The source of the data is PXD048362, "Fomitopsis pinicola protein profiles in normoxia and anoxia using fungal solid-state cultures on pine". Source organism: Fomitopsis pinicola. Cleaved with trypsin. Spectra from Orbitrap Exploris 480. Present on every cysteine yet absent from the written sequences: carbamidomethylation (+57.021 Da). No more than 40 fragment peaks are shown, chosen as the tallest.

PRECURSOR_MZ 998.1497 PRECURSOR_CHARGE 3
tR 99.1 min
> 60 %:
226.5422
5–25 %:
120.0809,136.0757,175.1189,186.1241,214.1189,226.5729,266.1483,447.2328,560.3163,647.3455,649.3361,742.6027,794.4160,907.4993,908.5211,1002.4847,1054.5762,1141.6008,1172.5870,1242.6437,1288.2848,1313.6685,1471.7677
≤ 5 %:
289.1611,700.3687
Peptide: NVIDEYENFNSPVSAATSFLFSLASNR - 50%; NVIDEYENFNSPVSAATSFLFSIASNR - 50%
These differ only by I and L, which have the same mass.
Marked peaks (top candidate): 120.0809 imm(F), 136.0757 imm(Y), 175.1189 y1, 186.1241 a2, 214.1189 b2, 289.1611 y2, 447.2328 y4, 560.3163 y5, 647.3455 y6, 794.4160 y7, 907.4993 y8, 1054.5762 y9, 1141.6008 y10, 1242.6437 y11, 1313.6685 y12, 1471.7677 y14